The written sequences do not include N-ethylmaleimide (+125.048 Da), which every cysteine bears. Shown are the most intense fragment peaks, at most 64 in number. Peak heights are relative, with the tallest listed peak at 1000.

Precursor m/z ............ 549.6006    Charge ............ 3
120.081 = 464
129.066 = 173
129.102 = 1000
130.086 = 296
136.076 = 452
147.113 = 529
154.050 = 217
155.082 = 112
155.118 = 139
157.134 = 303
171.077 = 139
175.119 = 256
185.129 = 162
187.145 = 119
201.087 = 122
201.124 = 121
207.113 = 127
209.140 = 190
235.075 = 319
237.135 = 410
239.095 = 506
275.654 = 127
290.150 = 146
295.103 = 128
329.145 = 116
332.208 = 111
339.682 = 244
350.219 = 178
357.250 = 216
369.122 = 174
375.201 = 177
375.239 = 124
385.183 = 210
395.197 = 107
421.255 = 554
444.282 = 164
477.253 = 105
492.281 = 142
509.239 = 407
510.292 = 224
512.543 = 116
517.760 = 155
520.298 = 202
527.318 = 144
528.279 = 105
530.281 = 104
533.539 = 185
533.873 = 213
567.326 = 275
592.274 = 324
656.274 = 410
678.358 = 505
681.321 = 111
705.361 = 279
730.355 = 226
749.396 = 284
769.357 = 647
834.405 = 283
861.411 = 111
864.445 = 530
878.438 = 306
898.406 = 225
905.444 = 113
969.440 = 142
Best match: HVLAEQAELM[Oxidation]NM[Oxidation]TK (prob. 0.99)
Modified residues: oxidation on M10 and oxidation on M12
Molecular formula: C68H115N19O24S2
Precursor mass error: -0.2 ppm
Matched intensity: 52%
Observed mass: 1645.780 Da
Residues whose order the peaks leave open: H1-V2, M12-T13
Annotated peaks:
y1 147.113
y3 395.197
y4 509.239
y5 656.274
y6 769.357
y6²⁺ 385.183
y7 898.406
y8 969.440
b2 237.135
b3 350.219
b4 421.255
b5²⁺ 275.654
b6 678.358
b6²⁺ 339.682
b7 749.396
b7²⁺ 375.201
b8 878.438
y1-H2O 129.102
y1-NH3 130.086
y5-CH4SO 592.274
y6-CH4SO 705.361
y7-CH4SO 834.405
y8-CH4SO 905.444
b3-H2O 332.208
b8-NH3 861.411
a2 209.140
int(AEQ) 329.145

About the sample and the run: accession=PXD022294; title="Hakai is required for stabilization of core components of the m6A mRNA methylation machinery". Sample: Drosophila melanogaster. Sample details: strain: S2R+; material: cells; genotype: control knockdown (lacZ dsRNA). Digest: trypsin. Setup: Q Exactive Plus, HCD.